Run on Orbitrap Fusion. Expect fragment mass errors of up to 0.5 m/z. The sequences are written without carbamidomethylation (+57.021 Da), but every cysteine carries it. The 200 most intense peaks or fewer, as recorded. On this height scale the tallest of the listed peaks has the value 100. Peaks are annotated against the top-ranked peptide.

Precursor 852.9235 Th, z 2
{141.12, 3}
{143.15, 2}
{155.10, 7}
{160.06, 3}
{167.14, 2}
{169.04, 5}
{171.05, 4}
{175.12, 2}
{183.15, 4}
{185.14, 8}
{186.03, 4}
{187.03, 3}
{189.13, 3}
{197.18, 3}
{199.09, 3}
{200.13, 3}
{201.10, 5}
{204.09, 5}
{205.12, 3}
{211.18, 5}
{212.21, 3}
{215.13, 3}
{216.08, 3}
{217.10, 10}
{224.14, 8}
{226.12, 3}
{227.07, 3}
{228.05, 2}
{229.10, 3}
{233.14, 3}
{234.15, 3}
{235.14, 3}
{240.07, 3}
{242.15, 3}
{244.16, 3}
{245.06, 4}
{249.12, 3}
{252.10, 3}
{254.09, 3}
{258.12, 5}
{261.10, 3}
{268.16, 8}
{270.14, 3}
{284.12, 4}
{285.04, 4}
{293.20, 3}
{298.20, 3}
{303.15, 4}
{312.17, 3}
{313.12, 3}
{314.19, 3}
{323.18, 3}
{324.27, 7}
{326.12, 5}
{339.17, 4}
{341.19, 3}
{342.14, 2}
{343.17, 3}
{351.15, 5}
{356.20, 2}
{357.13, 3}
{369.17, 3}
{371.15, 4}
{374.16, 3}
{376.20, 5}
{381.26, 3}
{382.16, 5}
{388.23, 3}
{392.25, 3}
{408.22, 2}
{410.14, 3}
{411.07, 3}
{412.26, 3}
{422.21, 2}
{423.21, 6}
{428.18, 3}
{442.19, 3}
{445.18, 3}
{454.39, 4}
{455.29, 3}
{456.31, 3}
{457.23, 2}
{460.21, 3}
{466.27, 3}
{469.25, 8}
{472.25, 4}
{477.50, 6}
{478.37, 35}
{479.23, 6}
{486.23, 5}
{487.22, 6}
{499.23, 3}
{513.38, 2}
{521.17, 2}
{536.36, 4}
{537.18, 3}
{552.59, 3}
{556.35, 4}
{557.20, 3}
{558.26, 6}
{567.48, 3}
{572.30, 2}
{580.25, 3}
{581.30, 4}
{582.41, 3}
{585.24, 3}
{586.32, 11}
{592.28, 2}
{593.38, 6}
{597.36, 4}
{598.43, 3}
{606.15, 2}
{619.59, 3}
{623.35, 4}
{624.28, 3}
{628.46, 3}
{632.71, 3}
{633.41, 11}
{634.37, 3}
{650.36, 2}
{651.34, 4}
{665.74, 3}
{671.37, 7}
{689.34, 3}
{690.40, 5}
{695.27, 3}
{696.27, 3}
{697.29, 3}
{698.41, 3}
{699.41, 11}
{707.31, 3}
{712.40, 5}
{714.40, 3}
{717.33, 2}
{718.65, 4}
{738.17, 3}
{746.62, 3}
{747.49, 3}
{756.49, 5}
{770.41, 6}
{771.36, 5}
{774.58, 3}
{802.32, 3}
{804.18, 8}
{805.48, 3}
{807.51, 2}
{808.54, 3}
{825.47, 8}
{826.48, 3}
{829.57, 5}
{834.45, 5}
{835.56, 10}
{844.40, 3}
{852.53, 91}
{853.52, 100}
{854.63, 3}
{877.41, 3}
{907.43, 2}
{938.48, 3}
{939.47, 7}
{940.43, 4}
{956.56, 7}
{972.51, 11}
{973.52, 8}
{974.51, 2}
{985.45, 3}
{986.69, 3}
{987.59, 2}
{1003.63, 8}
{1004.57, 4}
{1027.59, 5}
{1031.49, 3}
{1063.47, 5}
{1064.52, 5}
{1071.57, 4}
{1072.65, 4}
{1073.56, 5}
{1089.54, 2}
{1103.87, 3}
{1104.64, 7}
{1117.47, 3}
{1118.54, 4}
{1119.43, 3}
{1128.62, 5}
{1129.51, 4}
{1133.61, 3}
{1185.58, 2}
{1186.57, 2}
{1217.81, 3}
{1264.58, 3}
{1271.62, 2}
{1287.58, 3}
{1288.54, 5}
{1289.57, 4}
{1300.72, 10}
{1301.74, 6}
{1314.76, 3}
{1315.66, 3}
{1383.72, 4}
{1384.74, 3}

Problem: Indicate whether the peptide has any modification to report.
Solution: Yes, the peptide bears a heavy SILAC label on K2, phosphorylation on S3 and a heavy SILAC label on K16.

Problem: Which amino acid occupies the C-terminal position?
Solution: Lysine [K].

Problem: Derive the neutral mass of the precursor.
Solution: 1703.832 Da. Working: subtract the proton mass 1.00728 from the m/z, then multiply by 2.

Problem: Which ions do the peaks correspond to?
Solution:
155.10  y1
224.14  b2
268.16  y2
293.20  b3-H3PO4
374.16  b3-NH3
382.16  y3
408.22  b4-H3PO4
469.25  y4
556.35  y5
580.25  b6-H3PO4
756.49  y7
939.47  y9-NH3
940.43  y9-NH3 M+1
956.56  y9
1027.59  y10
1128.62  y11
1129.51  y11 M+1
1314.76  y13
1383.72  y14-H3PO4
1384.74  y14-H3PO4 M+1

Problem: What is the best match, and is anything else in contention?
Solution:
  SK(+8)S(ph)DATASISLSSNLK(+8)	85%
  S(ph)K(+8)SDATASISLSSNLK(+8)	10%

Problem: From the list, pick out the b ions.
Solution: b2.

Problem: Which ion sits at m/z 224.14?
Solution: m/z 224.14, ion b2, the first 2 residues (SK), charge 1+.

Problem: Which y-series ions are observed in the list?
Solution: y1, y2, y3, y4, y5, y7, y9, y10, y11 and y13.